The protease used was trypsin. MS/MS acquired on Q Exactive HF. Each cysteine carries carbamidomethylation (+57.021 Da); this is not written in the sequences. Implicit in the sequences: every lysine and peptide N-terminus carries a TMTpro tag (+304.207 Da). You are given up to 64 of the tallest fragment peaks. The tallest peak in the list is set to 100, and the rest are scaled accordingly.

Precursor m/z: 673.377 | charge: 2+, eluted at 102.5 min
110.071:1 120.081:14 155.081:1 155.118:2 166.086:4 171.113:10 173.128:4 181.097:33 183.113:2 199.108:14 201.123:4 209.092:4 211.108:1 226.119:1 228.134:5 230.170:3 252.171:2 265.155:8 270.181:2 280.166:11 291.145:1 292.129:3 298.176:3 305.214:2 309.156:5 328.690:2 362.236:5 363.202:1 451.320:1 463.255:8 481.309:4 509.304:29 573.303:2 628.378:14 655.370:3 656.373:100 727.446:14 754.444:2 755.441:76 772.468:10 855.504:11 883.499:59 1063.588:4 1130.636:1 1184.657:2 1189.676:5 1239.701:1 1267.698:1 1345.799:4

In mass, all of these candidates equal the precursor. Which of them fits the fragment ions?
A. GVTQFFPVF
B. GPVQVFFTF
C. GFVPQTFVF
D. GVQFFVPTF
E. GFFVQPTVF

GFFVQPTVF (E).

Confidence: near certain
Peak assignments:
* 166.09 = y1
* 265.16 = y2
* 463.26 = y4
* 362.24 = b1
* 509.30 = b2
* 656.37 = b3
* 755.44 = b4
* 883.50 = b5
* 573.30 = y5-H2O
* 1063.59 = b7-H2O
* 481.31 = a2
* 628.38 = a3
* 727.45 = a4
* 855.50 = a5
* 171.11 = int(PT-CO)
* 173.13 = int(TV-CO)
* 181.10 = int(PT-H2O)
* 183.11 = int(TV-H2O)
* 199.11 = int(PT)
* 201.12 = int(TV)
* 226.12 = int(QP)
* 228.13 = int(VQ)
* 280.17 = int(PTV-H2O)
* 298.18 = int(PTV)
* 120.08 = imm(F)
* 305.21 = intact tag